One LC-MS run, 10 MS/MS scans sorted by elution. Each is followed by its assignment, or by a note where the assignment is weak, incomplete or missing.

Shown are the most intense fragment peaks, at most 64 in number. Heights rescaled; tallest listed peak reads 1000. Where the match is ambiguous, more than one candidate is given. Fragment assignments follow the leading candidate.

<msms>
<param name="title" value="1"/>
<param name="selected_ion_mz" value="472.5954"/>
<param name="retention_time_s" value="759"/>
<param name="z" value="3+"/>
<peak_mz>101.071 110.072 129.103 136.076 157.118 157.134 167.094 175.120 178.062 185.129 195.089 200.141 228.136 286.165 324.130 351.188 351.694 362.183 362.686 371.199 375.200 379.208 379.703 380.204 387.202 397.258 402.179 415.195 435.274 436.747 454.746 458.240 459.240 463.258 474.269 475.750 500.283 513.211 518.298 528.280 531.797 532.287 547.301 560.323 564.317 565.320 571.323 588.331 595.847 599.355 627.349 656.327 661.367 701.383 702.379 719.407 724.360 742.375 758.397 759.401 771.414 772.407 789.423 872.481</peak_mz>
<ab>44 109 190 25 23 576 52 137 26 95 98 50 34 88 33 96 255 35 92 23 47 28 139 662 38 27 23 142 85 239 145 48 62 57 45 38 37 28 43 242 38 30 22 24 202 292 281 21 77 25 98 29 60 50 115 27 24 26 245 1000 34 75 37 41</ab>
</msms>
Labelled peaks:
| m/z | ion |
|---|---|
| 397.26 | y3 |
| 560.32 | y4 |
| 661.37 | y5 |
| 789.42 | y6 |
| 415.20 | b3 |
| 528.28 | b4 |
| 627.35 | b5 |
| 129.10 | y1-H2O |
| 771.41 | y6-H2O |
| 772.41 | y6-NH3 |
| 387.20 | a3 |
| 500.28 | a4 |
| 599.36 | a5 |
| 101.07 | immonium Q |
| 110.07 | immonium H |
| 136.08 | immonium Y |
Call: REEIVQTYHLK (prob. 90%)
Modifications: none
Share of listed intensity explained: 17%
Probable co-eluting peptide: AIGHEFIR (2+, m/z 471.76): y1 175.12, b2 185.13, b4 379.21, y3 435.27, y4 564.32, y6 758.40

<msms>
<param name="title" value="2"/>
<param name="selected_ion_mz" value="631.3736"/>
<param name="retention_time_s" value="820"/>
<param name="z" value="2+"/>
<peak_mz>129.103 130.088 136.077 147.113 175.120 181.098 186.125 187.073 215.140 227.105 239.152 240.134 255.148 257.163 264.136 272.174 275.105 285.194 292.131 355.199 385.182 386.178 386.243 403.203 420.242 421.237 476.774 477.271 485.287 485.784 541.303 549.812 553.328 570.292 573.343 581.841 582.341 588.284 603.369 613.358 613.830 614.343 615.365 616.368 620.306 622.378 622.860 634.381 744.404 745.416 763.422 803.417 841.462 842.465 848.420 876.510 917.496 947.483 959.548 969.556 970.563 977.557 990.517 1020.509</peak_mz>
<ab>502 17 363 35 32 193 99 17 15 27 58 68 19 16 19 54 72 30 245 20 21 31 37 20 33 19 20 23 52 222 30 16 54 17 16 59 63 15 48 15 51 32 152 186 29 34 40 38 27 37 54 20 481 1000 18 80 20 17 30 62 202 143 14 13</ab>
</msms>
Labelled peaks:
| m/z | ion |
|---|---|
| 147.11 | y1 |
| 420.24 | y4 |
| 634.38 | y6 |
| 763.42 | y7 |
| 876.51 | y8 |
| 977.56 | y9 |
| 553.33 | y10(2+) |
| 581.84 | y11(2+) |
| 285.19 | b3 |
| 386.24 | b4 |
| 130.09 | y1-NH3 |
| 616.37 | y6-H2O |
| 745.42 | y7-H2O |
| 959.55 | y9-H2O |
| 549.81 | b11-NH3(2+) |
| 129.10 | a2 |
| 622.38 | precursor-H2O(2+) |
| 622.86 | precursor-NH3(2+) |
| 582.34 | y11(2+) isotope |
Call: VGKTLETLSSVK (prob. 99%)
Modifications: none
Share of listed intensity explained: 27%
Probable co-eluting peptide: YQKPEPFVPR (2+, m/z 630.84): y1 175.12, y2 272.17, b2 292.13, y5 615.37, y6 744.40, y7 841.46, y8 969.56

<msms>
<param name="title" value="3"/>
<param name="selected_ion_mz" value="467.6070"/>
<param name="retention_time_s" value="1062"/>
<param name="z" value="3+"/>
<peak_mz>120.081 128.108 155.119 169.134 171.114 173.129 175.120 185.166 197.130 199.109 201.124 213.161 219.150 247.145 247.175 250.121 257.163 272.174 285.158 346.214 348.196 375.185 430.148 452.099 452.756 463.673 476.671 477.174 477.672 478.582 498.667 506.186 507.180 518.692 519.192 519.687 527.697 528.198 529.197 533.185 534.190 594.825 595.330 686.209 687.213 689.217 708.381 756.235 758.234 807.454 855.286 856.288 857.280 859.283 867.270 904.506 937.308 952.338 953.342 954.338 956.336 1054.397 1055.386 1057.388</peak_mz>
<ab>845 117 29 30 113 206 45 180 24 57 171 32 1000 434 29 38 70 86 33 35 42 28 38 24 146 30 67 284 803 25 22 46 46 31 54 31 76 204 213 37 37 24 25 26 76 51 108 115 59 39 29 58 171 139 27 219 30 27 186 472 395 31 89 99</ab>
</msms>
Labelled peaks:
| m/z | ion |
|---|---|
| 175.12 | y1 |
| 708.38 | y7 |
| 807.45 | y8 |
| 904.51 | y9 |
| 452.76 | y9(2+) |
| 213.16 | b2 |
| 185.17 | a2 |
Call: VIGGGLPVGAYGGKR (prob. 90%)
Modifications: none
Share of listed intensity explained: 9%

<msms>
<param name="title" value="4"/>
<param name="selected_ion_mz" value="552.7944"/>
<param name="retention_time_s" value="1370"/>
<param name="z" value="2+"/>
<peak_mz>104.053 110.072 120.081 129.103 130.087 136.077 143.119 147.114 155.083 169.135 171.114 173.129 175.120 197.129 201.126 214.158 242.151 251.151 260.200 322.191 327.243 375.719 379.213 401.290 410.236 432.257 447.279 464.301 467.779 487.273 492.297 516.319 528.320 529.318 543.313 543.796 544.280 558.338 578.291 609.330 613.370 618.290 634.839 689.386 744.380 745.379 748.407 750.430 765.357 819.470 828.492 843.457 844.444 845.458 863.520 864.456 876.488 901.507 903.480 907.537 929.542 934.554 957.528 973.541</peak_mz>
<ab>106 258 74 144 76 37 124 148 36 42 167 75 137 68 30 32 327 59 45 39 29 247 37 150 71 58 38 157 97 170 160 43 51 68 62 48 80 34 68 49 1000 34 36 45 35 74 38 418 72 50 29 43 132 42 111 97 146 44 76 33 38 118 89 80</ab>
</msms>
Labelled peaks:
| m/z | ion |
|---|---|
| 147.11 | y1 |
| 609.33 | y5 |
| 819.47 | y7 |
| 410.24 | y7(2+) |
| 876.49 | y8 |
| 973.54 | y9 |
| 487.27 | y9(2+) |
| 129.10 | y1-H2O |
| 130.09 | y1-NH3 |
| 544.28 | precursor-NH3(2+) |
| 104.05 | immonium M |
| 136.08 | immonium Y |
Call: MPGPIAEVYK (prob. 99%)
Modifications: none
Share of listed intensity explained: 17%
Probable co-eluting peptide: GLALHPDLLR (2+, m/z 552.83): b2 171.11, y1 175.12, b3 242.15, y3 401.29, b5 492.30, y4 516.32, y5 613.37, y6 750.43, y7 863.52, y8 934.55

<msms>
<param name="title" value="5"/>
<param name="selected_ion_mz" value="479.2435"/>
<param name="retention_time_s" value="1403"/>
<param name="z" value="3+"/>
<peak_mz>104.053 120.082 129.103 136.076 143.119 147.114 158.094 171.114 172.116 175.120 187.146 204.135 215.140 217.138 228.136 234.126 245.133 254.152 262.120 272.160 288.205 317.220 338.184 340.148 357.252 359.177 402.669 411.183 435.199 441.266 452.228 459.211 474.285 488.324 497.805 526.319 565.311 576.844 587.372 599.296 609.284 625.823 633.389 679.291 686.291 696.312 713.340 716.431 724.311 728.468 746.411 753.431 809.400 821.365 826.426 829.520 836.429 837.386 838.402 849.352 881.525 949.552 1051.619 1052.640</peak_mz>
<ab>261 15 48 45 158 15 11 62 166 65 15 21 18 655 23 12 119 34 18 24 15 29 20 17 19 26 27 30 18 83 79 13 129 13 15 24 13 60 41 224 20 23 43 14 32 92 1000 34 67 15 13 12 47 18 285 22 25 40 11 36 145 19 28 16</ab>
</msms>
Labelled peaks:
| m/z | ion |
|---|---|
| 175.12 | y1 |
| 288.21 | y2 |
| 474.29 | y3 |
| 587.37 | y4 |
| 625.82 | y9(2+) |
| 686.29 | b6 |
| 849.35 | b7 |
| 158.09 | a2 |
| 821.37 | a7 |
| 136.08 | immonium Y |
Call: GQDRDNYIWIR (prob. 90%)
Modifications: none
Share of listed intensity explained: 9%

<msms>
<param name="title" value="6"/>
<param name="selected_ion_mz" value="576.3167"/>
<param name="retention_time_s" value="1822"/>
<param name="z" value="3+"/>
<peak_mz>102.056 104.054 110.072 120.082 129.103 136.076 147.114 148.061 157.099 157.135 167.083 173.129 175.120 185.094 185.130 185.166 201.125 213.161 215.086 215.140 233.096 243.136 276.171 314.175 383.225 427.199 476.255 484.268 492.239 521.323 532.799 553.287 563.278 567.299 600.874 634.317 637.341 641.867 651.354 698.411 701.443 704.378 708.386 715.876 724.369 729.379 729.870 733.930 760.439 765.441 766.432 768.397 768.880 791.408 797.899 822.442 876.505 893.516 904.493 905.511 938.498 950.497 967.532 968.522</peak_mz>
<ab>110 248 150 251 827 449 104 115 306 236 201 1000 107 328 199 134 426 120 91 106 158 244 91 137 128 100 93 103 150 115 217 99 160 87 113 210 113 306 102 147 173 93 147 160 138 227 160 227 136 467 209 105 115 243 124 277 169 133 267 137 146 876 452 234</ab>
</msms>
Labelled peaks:
| m/z | ion |
|---|---|
| 147.11 | y1 |
| 521.32 | y4 |
| 765.44 | y6 |
| 383.23 | y6(2+) |
| 893.52 | y7 |
| 641.87 | y10(2+) |
| 698.41 | y11(2+) |
| 733.93 | y12(2+) |
| 129.10 | y1-H2O |
| 651.35 | y5-NH3 |
| 701.44 | y6-CH4SO |
| 876.51 | y7-NH3 |
| 427.20 | b4-H2O |
| 102.06 | a1 |
| 233.10 | a2 |
| 104.05 | immonium M |
| 120.08 | immonium F |
Call: EMALELFKPFVM(+15.99)KK (prob. 90%)
Modifications: oxidation on M12
Share of listed intensity explained: 27%

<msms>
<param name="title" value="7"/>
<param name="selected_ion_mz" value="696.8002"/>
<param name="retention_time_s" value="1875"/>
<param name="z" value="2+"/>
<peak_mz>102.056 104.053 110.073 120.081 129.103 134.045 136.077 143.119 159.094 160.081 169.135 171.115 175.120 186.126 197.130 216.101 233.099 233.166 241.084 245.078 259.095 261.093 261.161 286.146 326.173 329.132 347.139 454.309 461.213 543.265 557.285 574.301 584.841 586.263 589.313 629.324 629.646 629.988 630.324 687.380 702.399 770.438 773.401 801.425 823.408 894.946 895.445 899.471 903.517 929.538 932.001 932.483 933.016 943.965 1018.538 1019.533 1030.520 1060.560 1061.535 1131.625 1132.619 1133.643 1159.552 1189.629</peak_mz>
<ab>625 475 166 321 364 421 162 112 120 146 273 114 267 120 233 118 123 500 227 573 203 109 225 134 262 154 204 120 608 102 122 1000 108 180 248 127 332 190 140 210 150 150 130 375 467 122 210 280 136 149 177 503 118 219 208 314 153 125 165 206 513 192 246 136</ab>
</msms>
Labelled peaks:
| m/z | ion |
|---|---|
| 134.05 | y1 |
| 171.12 | b2 |
| 543.27 | b5 |
| 245.08 | y2-H2O |
| 143.12 | a2 |
| 102.06 | immonium E |
| 159.09 | immonium W |
Call: VADAWESLEEED (prob. 90%)
Modifications: none
Share of listed intensity explained: 13%
Probable co-eluting peptide: KMTNVPVEMEMNLLGNDR (3+, m/z 697.68): y1 175.12, y4 461.21, b5 574.30, y6 687.38, y7 801.43, b8 899.47, b10 1159.55

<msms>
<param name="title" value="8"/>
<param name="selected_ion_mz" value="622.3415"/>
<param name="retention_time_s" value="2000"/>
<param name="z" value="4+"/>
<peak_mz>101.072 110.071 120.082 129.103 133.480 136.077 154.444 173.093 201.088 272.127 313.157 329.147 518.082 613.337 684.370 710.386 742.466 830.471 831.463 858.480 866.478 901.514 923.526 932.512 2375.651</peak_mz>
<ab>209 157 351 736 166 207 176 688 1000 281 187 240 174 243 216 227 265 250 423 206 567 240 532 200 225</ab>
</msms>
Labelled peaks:
| m/z | ion |
|---|---|
| 866.48 | y16(2+) |
| 201.09 | b2 |
| 272.13 | b3 |
| 684.37 | b13(2+) |
| 129.10 | y1-H2O |
| 173.09 | a2 |
| 329.15 | internal-AEQ |
| 101.07 | immonium Q |
| 120.08 | immonium F |
Call: AEAEQIIAELNKGANFAQLAKEK (prob. 60%) or none of these (prob. 40%)

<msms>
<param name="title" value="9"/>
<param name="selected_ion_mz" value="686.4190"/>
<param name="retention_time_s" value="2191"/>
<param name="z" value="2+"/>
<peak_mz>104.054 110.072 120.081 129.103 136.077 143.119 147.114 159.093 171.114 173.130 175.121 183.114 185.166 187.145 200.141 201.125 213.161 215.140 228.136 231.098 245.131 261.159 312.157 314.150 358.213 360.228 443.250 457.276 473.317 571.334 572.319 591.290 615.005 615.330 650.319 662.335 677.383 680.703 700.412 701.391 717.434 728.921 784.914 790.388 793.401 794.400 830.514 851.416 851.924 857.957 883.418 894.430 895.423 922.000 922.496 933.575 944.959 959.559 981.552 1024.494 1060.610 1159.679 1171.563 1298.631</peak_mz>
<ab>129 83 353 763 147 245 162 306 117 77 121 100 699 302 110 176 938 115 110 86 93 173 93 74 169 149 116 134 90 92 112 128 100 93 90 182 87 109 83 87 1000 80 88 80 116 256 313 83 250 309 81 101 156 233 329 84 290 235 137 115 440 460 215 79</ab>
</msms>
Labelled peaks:
| m/z | ion |
|---|---|
| 147.11 | y1 |
| 261.16 | y2 |
| 360.23 | y3 |
| 473.32 | y4 |
| 717.43 | y6 |
| 830.51 | y7 |
| 959.56 | y8 |
| 1060.61 | y9 |
| 1159.68 | y10 |
| 213.16 | b2 |
| 129.10 | y1-H2O |
| 700.41 | y6-NH3 |
| 571.33 | y10-H2O(2+) |
| 185.17 | a2 |
| 173.13 | internal-VT-CO |
| 183.11 | internal-VT-H2O |
| 201.13 | internal-VT |
| 231.10 | internal-TE |
| 245.13 | internal-PF |
| 358.21 | internal-IPF |
| 443.25 | internal-VTEI |
| 120.08 | immonium F |
Call: IVVTEIPFLVNK (prob. 99%)
Modifications: none
Share of listed intensity explained: 52%

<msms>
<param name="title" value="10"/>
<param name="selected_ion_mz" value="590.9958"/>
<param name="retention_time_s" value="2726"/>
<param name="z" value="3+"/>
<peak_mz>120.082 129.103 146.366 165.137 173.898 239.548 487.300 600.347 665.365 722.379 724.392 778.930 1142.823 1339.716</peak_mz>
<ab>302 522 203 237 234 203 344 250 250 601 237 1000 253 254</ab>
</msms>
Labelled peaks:
| m/z | ion |
|---|---|
| 600.35 | y10(2+) |
| 722.38 | y12(2+) |
| 778.93 | y13(2+) |
Call: LTLDEIEAEIRALER (prob. 60%) or none of these (prob. 40%)

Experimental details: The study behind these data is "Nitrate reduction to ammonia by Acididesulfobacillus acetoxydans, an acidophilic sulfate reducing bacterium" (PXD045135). The material is from Acididesulfobacillus acetoxydans. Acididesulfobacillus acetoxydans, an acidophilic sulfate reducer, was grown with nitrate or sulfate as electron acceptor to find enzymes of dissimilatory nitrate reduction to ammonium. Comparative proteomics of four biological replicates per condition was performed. Experimental condition: strain: DSM 29876; material: cells; medium: anoxic basal medium with glycerol and yeast extract; time: mid-exponential phase; treatment: nitrate as electron acceptor (20 mM nitrate). Protein cleavage by trypsin. The instrument was Orbitrap Exploris 480, and the fragmentation method was HCD.